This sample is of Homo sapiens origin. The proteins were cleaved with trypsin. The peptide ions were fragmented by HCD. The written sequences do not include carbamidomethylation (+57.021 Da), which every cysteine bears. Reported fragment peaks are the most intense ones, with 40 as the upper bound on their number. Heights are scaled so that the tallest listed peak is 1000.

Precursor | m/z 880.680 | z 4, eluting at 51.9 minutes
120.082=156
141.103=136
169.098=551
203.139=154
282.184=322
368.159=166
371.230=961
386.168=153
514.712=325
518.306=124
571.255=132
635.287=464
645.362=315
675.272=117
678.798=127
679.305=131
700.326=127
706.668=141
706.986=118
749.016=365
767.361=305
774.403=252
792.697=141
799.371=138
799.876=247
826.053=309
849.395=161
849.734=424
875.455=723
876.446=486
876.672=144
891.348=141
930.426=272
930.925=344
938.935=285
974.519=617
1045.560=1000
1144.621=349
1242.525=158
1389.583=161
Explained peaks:
mz,ion
645.362,y6
774.403,y7 +E
875.455,y8 +T
974.519,y9 +V
1045.560,y10 +A
1144.621,y11 +V
891.348,b7
514.712,b8++ +H
571.255,b9++ +L
635.287,b10++ +Q
678.798,b11++ +S
799.371,b13++ +LQ
930.426,b15++ +FD
749.016,b18+++ +KEQ
792.697,b19+++ +M
849.395,b21+++ +VA
368.159,int. ETH
371.230,int. VAVT
386.168,int. ANEA
120.082,immonium F
679.305,b11++ 13C
799.876,b13++ 13C
849.734,b21+++ 13C
930.925,b15++ 13C
Best match: ERDEMETHLQSLQFDKEQMVAVTEANEALK
Conf.: 90%
PTMs: none | Chemical formula: C148H239N41O54S2 | Calculated monoisotopic mass: 3518.6657 Da | Protein: Golgin subfamily A member 3 (GOLGA3, Q08378) | Residues: 928-957 | Precursor neutral mass: 3518.691 Da